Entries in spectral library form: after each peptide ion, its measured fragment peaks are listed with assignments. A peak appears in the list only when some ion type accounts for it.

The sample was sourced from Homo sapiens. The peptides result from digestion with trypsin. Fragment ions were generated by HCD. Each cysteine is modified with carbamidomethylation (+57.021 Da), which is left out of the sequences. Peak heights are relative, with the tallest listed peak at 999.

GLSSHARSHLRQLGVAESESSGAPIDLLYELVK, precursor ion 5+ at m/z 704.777
246.180 / 66 (y2);
293.113 / 80 (internal YE);
326.171 / 607 (internal PID);
342.202 / 181 (internal IDL);
359.266 / 87 (y3);
406.197 / 103 (internal LYE);
439.254 / 136 (internal PIDL);
488.310 / 135 (y4);
533.966 / 75 (b15^3);
552.340 / 60 (internal PIDLL);
557.645 / 124 (b16^3);
600.659 / 313 (b17^3);
601.855 / 628 (y10^2);
629.669 / 238 (b18^3);
651.371 / 565 (y5);
672.684 / 268 (b19^3);
701.696 / 158 (b20^3);
722.399 / 61 (b13^2);
749.713 / 120 (b22^3);
750.046 / 191 (b22^3 M+1);
750.912 / 71 (b14^2);
764.458 / 467 (y6);
773.390 / 126 (b23^3);
800.445 / 284 (b15^2);
877.543 / 295 (y7);
900.485 / 561 (b17^2);
934.992 / 214 (b18-H2O^2);
944.002 / 129 (b18^2);
992.566 / 999 (y8);
1008.523 / 404 (b19^2);
1043.032 / 114 (b20-H2O^2);
1105.650 / 318 (y9);
1124.064 / 358 (b22^2);
1159.585 / 223 (b23^2);
1202.703 / 914 (y10)
How sure: 99%